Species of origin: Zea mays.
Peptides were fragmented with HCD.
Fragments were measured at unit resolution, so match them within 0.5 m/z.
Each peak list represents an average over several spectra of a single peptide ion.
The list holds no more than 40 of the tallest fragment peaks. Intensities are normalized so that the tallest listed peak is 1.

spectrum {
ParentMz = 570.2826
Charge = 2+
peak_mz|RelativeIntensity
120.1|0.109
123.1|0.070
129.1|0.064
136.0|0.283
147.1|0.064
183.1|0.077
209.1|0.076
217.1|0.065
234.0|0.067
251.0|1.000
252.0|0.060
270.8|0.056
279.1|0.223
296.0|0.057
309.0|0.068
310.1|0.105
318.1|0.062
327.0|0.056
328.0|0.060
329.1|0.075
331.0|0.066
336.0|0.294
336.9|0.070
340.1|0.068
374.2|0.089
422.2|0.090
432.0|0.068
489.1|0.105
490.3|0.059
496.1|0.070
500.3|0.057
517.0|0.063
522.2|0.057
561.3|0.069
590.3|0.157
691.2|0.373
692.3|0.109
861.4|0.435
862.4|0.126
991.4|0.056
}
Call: DYGLTTDNIK
Estimated probability: 99%
Modifications: none; Elemental formula: C49H78N12O19; Theoretical neutral mass: 1138.5506 Da; Intensity explained: 68%; Protein: 3-hydroxyindolin-2-one monooxygenase (CYP71C1, Q43250); Order not shown by the fragments: D1-Y2, N8-I9
Peaks accounted for: immonium Y at 136.0 | y1 at 147.1 | a2 at 251.0 | b2 at 279.1 | b3-18 at 318.1 | b3 at 336.0 | y3 at 374.2 | y8-18^2 at 422.2 | y4 at 489.1 | a5 at 522.2 | prec-18^2 at 561.3 | y5 at 590.3 | y6 at 691.2 | y6 13C at 692.3 | y8 at 861.4 | y8 13C at 862.4